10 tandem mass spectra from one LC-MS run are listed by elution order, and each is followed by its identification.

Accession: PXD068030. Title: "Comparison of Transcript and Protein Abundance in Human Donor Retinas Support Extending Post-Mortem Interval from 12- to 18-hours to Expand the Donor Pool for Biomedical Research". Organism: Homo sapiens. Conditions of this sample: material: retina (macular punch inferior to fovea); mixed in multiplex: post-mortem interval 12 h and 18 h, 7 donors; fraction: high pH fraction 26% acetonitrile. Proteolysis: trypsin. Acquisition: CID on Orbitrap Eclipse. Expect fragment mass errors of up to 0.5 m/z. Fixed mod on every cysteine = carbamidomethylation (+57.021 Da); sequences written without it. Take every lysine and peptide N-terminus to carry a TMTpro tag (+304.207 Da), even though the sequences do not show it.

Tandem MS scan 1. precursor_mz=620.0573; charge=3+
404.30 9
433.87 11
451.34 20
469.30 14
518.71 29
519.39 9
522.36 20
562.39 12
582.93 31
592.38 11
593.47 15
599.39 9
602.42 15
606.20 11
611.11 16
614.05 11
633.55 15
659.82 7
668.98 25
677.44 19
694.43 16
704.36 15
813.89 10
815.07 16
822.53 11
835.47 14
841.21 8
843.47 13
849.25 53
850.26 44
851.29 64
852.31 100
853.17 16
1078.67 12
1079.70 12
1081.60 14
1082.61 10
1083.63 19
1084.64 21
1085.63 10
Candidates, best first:
* KEAVQTAAK, probability 0.99
Error: -0.2 ppm
Intensity explained: 29%
Backbone bonds with an ion: 7 of 8
Marked peaks:
  433.87 b2²⁺
  451.34 y1
  469.30 b3²⁺
  518.71 b4²⁺
  522.36 y2
  582.93 b5²⁺
  593.47 y3
  633.55 b6²⁺
  659.82 b7-H2O²⁺
  668.98 b7²⁺
  694.43 y4
  704.36 b8²⁺
  822.53 y5

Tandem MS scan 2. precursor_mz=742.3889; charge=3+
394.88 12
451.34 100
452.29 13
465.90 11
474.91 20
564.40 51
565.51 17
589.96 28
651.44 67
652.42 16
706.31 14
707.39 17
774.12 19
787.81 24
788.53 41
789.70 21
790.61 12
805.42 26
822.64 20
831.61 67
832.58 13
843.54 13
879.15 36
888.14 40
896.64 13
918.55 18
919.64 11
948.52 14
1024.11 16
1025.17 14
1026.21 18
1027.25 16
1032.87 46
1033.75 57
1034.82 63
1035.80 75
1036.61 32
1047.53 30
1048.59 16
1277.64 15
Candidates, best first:
* EWNALETECHSLK, probability 0.99
Error: +0.2 ppm
Intensity explained: 60%
Backbone bonds with an ion: 9 of 12
Marked peaks:
  394.88 y4²⁺
  451.34 y1
  452.29 y1+i
  564.40 y2
  565.51 y2+i
  589.96 y7²⁺
  651.44 y3
  652.42 y3+i
  706.31 a3
  787.81 b10²⁺
  788.53 y4
  789.70 y4+i
  805.42 b4
  831.61 b11²⁺
  879.15 b12-H2O²⁺
  888.14 b12²⁺
  896.64 y12²⁺
  918.55 b5
  919.64 b5+i
  948.52 y5
  1047.53 b6
  1048.59 b6+i
  1277.64 b8

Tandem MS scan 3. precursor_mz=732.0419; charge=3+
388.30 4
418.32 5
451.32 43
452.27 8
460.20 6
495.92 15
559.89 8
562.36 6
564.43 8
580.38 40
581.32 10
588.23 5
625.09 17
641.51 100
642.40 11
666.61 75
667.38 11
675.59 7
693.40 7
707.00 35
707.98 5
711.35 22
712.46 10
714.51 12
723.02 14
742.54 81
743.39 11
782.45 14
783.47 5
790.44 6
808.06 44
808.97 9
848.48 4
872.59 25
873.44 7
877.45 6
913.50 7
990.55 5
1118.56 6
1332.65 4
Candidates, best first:
* GTDAAQAAQYMAMEK, probability 0.99
Error: -0.8 ppm
Intensity explained: 70%
Backbone bonds with an ion: 9 of 14
Marked peaks:
  451.32 y1
  452.27 y1+i
  460.20 b7²⁺
  495.92 b8²⁺
  559.89 b9²⁺
  562.36 y2-H2O
  580.38 y2
  581.32 y2+i
  641.51 b10²⁺
  693.40 y3-H2O
  707.00 b11²⁺
  711.35 y3
  712.46 y3+i
  742.54 b12²⁺
  782.45 y4
  783.47 y4+i
  808.06 b13²⁺
  848.48 b6
  872.59 b14²⁺
  913.50 y5
  990.55 b8
  1118.56 b9

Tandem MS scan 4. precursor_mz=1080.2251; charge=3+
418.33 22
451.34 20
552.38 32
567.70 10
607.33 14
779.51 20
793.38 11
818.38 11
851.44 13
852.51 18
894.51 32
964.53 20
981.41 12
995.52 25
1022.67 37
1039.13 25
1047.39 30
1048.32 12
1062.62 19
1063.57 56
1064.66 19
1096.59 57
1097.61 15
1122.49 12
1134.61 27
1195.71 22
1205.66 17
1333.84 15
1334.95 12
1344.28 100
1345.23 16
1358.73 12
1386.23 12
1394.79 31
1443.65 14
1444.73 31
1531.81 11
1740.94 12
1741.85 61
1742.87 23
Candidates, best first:
* TSNPFLVAAQDSETDYVTTDNLTK, probability 0.99
Error: -0.1 ppm
Intensity explained: 65%
Backbone bonds with an ion: 16 of 23
Marked peaks:
  451.34 y1
  552.38 y2
  607.33 b3
  779.51 y4
  851.44 b5
  852.51 y12²⁺
  894.51 y5
  964.53 b6
  995.52 y6
  1022.67 b16²⁺
  1063.57 b7
  1064.66 b7+i
  1096.59 y7
  1097.61 y7+i
  1122.49 b18²⁺
  1134.61 b8
  1195.71 y8
  1205.66 b9
  1333.84 b10
  1334.95 b10+i
  1344.28 b22²⁺
  1358.73 y9
  1394.79 b23²⁺

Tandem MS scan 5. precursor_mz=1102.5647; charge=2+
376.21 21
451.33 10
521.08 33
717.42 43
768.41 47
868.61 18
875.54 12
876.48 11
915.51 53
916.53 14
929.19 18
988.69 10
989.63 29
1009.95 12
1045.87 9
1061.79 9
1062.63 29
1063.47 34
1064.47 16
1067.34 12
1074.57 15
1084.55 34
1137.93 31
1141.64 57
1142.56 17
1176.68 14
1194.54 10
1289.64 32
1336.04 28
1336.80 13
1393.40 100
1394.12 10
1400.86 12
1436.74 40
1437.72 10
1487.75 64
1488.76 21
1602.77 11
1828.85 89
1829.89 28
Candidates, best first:
* APEDSSGDLIFPSYFVR, probability 0.99
Error: +1.2 ppm
Intensity explained: 58%
Backbone bonds with an ion: 8 of 16
Marked peaks:
  376.21 b1
  717.42 b4
  768.41 y6
  915.51 y7
  916.53 y7+i
  1063.47 b8
  1064.47 b8+i
  1141.64 y9
  1142.56 y9+i
  1176.68 b9
  1289.64 b10
  1400.86 y12
  1436.74 b11
  1437.72 b11+i
  1487.75 y13
  1488.76 y13+i
  1602.77 y14
  1828.85 y16
  1829.89 y16+i

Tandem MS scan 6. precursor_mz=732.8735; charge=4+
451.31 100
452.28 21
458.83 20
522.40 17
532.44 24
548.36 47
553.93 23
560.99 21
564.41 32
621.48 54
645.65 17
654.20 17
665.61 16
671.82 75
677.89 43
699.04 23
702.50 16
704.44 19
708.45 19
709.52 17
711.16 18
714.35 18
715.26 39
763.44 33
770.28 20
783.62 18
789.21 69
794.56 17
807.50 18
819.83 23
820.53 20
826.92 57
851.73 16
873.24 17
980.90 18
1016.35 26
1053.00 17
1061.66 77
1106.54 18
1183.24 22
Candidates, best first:
* AAGMNMEEEEELQQNLWGLK, probability 0.90
Error: -0.2 ppm
Intensity explained: 36%
Backbone bonds with an ion: 7 of 19
Marked peaks:
  451.31 y1
  452.28 y1+i
  564.41 y2
  621.48 y3
  699.04 b10²⁺
  702.50 y9²⁺
  763.44 b11²⁺
  807.50 y4
  819.83 b12²⁺
  1061.66 b16²⁺
  1183.24 b18²⁺

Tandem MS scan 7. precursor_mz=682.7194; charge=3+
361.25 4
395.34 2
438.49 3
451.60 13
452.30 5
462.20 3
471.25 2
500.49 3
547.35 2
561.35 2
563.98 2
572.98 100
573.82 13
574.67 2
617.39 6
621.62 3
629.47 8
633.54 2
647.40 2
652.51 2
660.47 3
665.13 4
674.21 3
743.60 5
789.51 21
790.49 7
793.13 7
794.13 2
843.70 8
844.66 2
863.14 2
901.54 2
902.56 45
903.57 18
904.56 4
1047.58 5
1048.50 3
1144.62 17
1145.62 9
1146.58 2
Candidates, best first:
* ELIELPPFEIVTGER, probability 0.99
Error: -0.3 ppm
Intensity explained: 79%
Backbone bonds with an ion: 8 of 14
Marked peaks:
  361.25 y3
  462.20 y4
  547.35 b2
  561.35 y5
  563.98 y10-H2O²⁺
  572.98 y10²⁺
  629.47 y11²⁺
  660.47 b3
  743.60 b10²⁺
  789.51 b4
  790.49 b4+i
  793.13 b11²⁺
  843.70 b12²⁺
  863.14 b13-H2O²⁺
  902.56 b5
  903.57 b5+i
  1047.58 y9
  1048.50 y9+i
  1144.62 y10
  1145.62 y10+i

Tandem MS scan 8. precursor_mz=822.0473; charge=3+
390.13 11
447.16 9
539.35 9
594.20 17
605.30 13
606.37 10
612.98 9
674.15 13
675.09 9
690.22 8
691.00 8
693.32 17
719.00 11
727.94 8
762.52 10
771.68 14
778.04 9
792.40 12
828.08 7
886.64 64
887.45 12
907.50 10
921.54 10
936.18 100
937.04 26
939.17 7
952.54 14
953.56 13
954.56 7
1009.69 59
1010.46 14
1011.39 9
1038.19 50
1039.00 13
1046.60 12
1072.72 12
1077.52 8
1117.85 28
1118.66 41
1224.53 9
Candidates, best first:
* QCQDLGAFTESMVVFGCPN, probability 0.90
Error: +0.3 ppm
Intensity explained: 59%
Backbone bonds with an ion: 9 of 18
Marked peaks:
  390.13 y3
  447.16 y4
  594.20 y5
  612.98 b8²⁺
  693.32 y6
  719.00 b10-H2O²⁺
  727.94 b10²⁺
  762.52 b11-H2O²⁺
  771.68 b11²⁺
  792.40 y7
  828.08 b12-H2O²⁺
  886.64 b13²⁺
  921.54 a5
  936.18 b14²⁺
  1009.69 b15²⁺
  1038.19 b16²⁺
  1077.52 b7
  1224.53 b8

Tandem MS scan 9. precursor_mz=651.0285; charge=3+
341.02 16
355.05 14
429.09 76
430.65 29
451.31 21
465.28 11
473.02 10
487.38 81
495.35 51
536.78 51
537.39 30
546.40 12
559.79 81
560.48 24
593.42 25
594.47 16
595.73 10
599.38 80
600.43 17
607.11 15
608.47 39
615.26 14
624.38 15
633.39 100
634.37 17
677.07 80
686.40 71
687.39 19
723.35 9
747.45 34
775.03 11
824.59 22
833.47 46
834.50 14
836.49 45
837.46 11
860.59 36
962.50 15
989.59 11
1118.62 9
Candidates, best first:
* VTELLEEFSPVVER, probability 0.99
Error: +0.1 ppm
Intensity explained: 51%
Backbone bonds with an ion: 7 of 13
Marked peaks:
  546.40 y9²⁺
  559.79 b7²⁺
  599.38 y5
  600.43 y5+i
  624.38 b8-H2O²⁺
  633.39 b8²⁺
  677.07 b9²⁺
  686.40 y6
  687.39 y6+i
  747.45 b4
  824.59 b12²⁺
  833.47 y7
  834.50 y7+i
  860.59 b5
  962.50 y8
  989.59 b6
  1118.62 b7

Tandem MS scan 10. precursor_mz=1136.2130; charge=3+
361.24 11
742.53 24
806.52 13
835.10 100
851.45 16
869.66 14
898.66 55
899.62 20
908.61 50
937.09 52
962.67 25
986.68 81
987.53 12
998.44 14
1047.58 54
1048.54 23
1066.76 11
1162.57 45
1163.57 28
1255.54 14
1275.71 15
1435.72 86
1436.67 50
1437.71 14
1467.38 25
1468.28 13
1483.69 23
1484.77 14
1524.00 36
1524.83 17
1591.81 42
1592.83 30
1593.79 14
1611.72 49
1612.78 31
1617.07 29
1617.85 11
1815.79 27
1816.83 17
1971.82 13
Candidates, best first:
* TFNDSEQEDLQGFGVCLDPVYDVIWR, probability 0.90
Error: +0.7 ppm
Intensity explained: 91%
Backbone bonds with an ion: 15 of 25
Marked peaks:
  361.24 y2
  742.53 b10²⁺
  806.52 b11²⁺
  835.10 b12²⁺
  851.45 y6
  898.66 y15²⁺
  908.61 b13²⁺
  937.09 b14²⁺
  962.67 y16²⁺
  986.68 b15²⁺
  998.44 b6
  1047.58 y8
  1048.54 y8+i
  1066.76 b16²⁺
  1162.57 y9
  1163.57 y9+i
  1255.54 b8
  1275.71 y10
  1435.72 y11
  1436.67 y11+i
  1467.38 b23²⁺
  1483.69 b10
  1484.77 b10+i
  1524.00 b24²⁺
  1591.81 y13
  1592.83 y13+i
  1611.72 b11
  1612.78 b11+i
  1617.07 b25²⁺
  1815.79 b13
  1816.83 b13+i
  1971.82 b15